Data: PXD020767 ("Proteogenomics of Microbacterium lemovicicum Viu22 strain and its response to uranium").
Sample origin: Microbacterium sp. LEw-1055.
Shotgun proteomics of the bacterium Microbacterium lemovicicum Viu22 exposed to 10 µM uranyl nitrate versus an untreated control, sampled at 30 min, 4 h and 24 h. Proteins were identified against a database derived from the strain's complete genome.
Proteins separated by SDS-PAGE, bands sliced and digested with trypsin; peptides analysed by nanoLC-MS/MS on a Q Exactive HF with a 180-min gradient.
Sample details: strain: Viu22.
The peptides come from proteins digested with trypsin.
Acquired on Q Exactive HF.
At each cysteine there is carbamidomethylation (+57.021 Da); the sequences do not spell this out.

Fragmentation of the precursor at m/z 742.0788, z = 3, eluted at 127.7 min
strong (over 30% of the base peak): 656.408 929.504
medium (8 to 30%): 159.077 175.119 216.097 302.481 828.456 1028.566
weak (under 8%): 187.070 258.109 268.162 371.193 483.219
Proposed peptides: {"SAGADVVLIGEALVTGDPVATLR": 0.90}
Elemental formula: C97H166N26O33; Calculated monoisotopic mass: 2223.2111 Da; Mass error: +1.6 ppm; Share of listed intensity explained: 94%; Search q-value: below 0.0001; Neutral mass: 2223.215 Da; Order not shown by the fragments: S1-A2, A4-L13, G16-D17, P18-L22
Peak assignments: b2 159.077 | y1 175.119 | int(AD) 187.070 | b3 216.097 | int(GEA) 258.109 | int(IGEA) 371.193 | b6-H2O 483.219 | y6 656.408 | y8 828.456 | y9 929.504 | y10 1028.566